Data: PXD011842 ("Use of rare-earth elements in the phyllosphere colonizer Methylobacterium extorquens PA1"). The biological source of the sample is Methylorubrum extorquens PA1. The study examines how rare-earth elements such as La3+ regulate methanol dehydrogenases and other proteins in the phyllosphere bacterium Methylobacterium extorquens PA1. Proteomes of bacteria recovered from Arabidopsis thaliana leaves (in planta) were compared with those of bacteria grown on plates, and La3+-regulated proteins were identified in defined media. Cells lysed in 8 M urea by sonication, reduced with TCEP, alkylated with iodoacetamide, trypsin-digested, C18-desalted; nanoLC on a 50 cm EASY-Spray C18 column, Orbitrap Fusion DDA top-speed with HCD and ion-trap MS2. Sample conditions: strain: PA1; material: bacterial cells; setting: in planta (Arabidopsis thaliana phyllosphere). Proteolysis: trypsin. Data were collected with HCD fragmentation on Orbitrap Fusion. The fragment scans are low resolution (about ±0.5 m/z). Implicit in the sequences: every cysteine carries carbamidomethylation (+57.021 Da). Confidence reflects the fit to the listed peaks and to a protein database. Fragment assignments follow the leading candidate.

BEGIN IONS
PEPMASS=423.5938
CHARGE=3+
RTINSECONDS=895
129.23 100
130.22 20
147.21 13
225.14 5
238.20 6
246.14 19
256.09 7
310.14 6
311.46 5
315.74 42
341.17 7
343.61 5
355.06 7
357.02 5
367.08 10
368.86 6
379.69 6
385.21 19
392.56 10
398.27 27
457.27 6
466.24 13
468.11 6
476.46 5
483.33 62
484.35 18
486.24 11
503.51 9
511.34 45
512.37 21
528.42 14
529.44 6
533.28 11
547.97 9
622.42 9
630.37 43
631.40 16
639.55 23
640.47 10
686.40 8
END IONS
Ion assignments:
147.21  y1
246.14  y2
533.28  y5
630.37  y6
315.74  y6 2+
379.69  y7 2+
341.17  b3
398.27  b4
511.34  b5
256.09  b5 2+
639.55  b6
368.86  b7 2+
547.97  y11-H2O 2+
622.42  b6-NH3
503.51  b10-H2O 2+
129.23  a1
483.33  a5
631.40  y6 iso1
640.47  b6 iso1
Leading candidate: RIAGLKPGTEVK
Certainty: 99%
Alternatives: nothing close
PTMs: none | Molecular formula: C56H101N17O16 | Matched intensity: 69% | Cleavages seen: 7 of 11 | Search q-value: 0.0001 | Order taken from the database: R1-A3, G8-E10